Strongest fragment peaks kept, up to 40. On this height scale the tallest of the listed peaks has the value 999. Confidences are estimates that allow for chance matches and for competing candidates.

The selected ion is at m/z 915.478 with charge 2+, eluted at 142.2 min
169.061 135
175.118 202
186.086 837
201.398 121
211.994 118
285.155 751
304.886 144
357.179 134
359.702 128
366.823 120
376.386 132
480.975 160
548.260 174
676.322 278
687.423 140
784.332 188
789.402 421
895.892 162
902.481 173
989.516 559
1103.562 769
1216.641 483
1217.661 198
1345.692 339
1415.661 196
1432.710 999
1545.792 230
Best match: ANVISELNSILQQMNR 99%
Modified residues: none
Chemical formula: C76H132N24O26S
Share of listed intensity explained: 77%
Bonds covered: 12 of 15
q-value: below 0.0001
Measured neutral mass: 1828.941 Da
Residues the ladder does not order: A1-N2, Q13-N15
Assigned peaks:
m/z 1432.710: y12
m/z 186.086: b2
m/z 1103.562: y9
m/z 285.155: b3
m/z 989.516: y8
m/z 1216.641: y10
m/z 789.402: y6
m/z 1345.692: y11
m/z 676.322: y5
m/z 1545.792: y13
m/z 175.118: y1
m/z 548.260: y4
m/z 902.481: y7
m/z 169.061: b2-NH3

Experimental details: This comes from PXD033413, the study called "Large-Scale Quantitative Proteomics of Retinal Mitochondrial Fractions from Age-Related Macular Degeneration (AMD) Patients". Organism of origin: Homo sapiens. The sample: material: retinal pigment epithelium, organelle-enriched fraction; clinical group: early AMD (Minnesota Grading System stage 2). Digestion enzyme: trypsin. Run on Orbitrap Fusion Lumos.